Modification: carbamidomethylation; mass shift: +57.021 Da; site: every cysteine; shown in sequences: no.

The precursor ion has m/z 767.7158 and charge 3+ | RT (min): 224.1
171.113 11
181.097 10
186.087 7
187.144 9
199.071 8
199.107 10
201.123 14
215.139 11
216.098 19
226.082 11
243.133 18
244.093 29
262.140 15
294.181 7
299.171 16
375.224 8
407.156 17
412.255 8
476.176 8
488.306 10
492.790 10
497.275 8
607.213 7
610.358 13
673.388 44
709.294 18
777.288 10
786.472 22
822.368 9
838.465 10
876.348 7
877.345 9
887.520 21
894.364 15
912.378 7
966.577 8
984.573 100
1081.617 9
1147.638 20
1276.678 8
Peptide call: NEYSMSTVLEYPTIGQLIDK (prob. 0.99)
Chemical formula: C102H161N23O35S
Calculated mass: 2300.1246 Da
Backbone bonds with an ion: 12 of 19
Protein: Integrin beta-6 (ITGB6, P18564)
Location: 299-318
Protein's organism: Homo sapiens
Observed mass: 2300.126 Da
Labelled peaks: IG internal (171.113); PT-18 internal (181.097); GQ internal (186.087); TI-28 internal (187.144); PT internal (199.107); TV internal (201.123); TI internal (215.139); a2 (216.098); b2-18 (226.082); LE internal (243.133); b2 (244.093); y2 (262.140); IGQ internal (299.171); y3 (375.224); b3 (407.156); IGQL internal (412.255); b4-18 (476.176); y4 (488.306); y9(2+) (492.790); PTIGQ internal (497.275); b5-18 (607.213); PTIGQL internal (610.358); y6 (673.388); y7 (786.472); y8 (887.520); b8-18 (894.364); b8 (912.378); y9 (984.573); y10 (1147.638); y11 (1276.678)

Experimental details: Organism(s): Homo sapiens. Recorded for this sample: material: cell line; strain: OVKATE. The proteins underwent trypsin digestion. Peptide fragmentation: HCD.